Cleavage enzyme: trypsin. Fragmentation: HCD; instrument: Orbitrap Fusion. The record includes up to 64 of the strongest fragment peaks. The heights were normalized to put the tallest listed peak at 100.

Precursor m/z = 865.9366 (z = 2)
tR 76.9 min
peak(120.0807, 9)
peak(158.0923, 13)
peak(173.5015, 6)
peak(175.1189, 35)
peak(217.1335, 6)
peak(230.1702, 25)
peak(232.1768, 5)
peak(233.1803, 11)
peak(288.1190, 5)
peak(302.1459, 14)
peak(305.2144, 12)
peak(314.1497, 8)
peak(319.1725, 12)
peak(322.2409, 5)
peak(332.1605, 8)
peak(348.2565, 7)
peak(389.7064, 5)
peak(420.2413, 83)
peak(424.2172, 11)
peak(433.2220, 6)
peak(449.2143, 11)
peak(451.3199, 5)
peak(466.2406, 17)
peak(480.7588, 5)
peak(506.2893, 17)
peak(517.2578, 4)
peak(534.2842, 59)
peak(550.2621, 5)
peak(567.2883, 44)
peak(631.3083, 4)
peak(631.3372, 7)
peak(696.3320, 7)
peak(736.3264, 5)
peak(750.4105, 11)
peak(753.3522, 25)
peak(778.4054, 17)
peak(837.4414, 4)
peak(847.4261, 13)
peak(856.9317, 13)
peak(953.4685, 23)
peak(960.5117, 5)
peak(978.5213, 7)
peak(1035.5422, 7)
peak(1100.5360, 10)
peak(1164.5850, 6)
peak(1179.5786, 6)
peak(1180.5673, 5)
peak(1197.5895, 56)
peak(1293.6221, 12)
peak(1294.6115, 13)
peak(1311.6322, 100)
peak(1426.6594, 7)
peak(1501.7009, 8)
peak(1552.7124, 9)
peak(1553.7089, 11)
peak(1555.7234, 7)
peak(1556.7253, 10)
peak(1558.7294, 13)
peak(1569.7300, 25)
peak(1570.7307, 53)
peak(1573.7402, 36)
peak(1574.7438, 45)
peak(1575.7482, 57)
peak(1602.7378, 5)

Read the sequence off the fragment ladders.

Taking the precursor at m/z 865.9366 with its charge of 2+, we get a neutral mass of 1729.859 Da.

The y series is read from the C-terminus and starts from water plus a proton (19.018):
y1 175.1189: +156.1011 = R
y3 319.1725: +144.0536 = a gap that fits G + S (order open)
y4 466.2406: +147.0681 = F
y5 567.2883: +101.0477 = T
y6 696.3320: +129.0437 = E
y7 753.3522: +57.0202 = G
y9 953.4685: +200.1163 = a gap that fits L/I + S, or T + V (order open)
y10 1100.5360: +147.0675 = F
y11 1197.5895: +97.0535 = P
y12 1311.6322: +114.0427 = N
Taking the last y ion from MH+ leaves 419.23 = D with the terminal +304.21

With a proton (1.007) as the starting point, the b ladder from the N-terminus reads:
b1 420.2413: +419.2340 = D with the terminal +304.21
b2 534.2842: +114.0429 = N
b3 631.3372: +97.0530 = P
b4 778.4054: +147.0682 = F
b6 978.5213: +200.1159 = a gap that fits L/I + S, or T + V (order open)
b7 1035.5422: +57.0209 = G
b8 1164.5850: +129.0428 = E

From these steps alone: [TMTpro]-DNPF(200.1159 Da)GETF(144.0536 Da)R.

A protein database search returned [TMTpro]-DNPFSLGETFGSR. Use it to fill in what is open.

200.1159 = SL (calculated 200.116)
144.0536 = GS (calculated 144.053)
Its calculated mass is 1729.860 Da, and the precursor gives 1729.859.

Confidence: 0.99
Peak assignments: 1311.6322 [y12], 420.2413 [b1], 534.2842 [b2], 1197.5895 [y11], 567.2883 [y5], 175.1189 [y1], 753.3522 [y7], 953.4685 [y9], 506.2893 [a2], 466.2406 [y4], 778.4054 [b4], 302.1459 [y3-NH3], 1294.6115 [y12-NH3], 856.9317 [p-H2O++], 847.4261 [b5-H2O], 158.0923 [y1-NH3], 1293.6221 [y12-H2O], 319.1725 [y3], 305.2144 [cleaved tag], 449.2143 [y4-NH3], 750.4105 [a4], 1100.5360 [y10], 120.0807 [Imm-F], 314.1497 [int(PFS-H2O)], 332.1605 [int(PFS)], 696.3320 [y6], 978.5213 [b6], 631.3372 [b3], 1035.5422 [b7], 1164.5850 [b8], 1179.5786 [y11-H2O], 288.1190 [int(GET)], 550.2621 [y5-NH3], 960.5117 [b6-H2O], 736.3264 [y7-NH3], 1180.5673 [y11-NH3], 631.3083 [int(PFSLGE)], 517.2578 [b2-NH3]